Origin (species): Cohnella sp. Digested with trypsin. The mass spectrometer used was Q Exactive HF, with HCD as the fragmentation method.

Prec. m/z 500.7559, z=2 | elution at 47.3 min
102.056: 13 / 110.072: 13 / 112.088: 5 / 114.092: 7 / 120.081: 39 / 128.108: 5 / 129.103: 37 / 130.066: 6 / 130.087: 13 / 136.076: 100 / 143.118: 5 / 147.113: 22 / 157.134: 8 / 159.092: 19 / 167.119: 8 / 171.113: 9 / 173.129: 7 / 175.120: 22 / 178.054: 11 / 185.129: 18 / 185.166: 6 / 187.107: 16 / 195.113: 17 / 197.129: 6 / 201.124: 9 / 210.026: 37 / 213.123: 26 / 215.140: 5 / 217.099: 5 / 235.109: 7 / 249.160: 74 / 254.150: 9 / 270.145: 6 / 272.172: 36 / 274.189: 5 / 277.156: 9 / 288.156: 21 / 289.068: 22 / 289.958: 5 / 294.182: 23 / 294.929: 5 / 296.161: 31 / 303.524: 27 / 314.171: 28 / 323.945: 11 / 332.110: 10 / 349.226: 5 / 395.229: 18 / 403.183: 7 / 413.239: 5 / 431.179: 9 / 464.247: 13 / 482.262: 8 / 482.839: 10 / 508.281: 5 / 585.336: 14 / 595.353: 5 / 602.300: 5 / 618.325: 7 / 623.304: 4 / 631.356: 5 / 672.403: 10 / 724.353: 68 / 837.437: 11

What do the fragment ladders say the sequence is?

A neutral mass of 999.497 Da follows from the precursor at m/z 500.7559 with charge 2+.

y series, reading in from the C-terminus, initial value water plus a proton (19.018):
y1 147.113: +128.095 = K
y2 294.182: +147.069 = F
y4 508.281: +214.099 = a gap that may be D + V (this step gives no order)
y5 623.304: +115.023 = D
y6 724.353: +101.049 = T
y7 837.437: +113.084 = L/I
Whole peptide (MH+) minus the last y ion: 163.07 = Y

Together the steps give YLTD<gap 214.099>FK, with each open stretch written as its mass. Any L could be I.

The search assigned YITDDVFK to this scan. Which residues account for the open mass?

- DV: calculated 214.095, observed 214.099
Total: 999.491 Da calculated, 999.497 Da from the precursor.

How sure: 0.99
Fragment assignments: 147.113 is y1; 294.182 is y2; 508.281 is y4; 623.304 is y5; 724.353 is y6; 837.437 is y7; 277.156 is b2; 129.103 is y1-H2O; 130.087 is y1-NH3; 249.160 is a2; 332.110 is TDD internal; 431.179 is TDDV internal; 120.081 is Imm-F; 136.076 is Imm-Y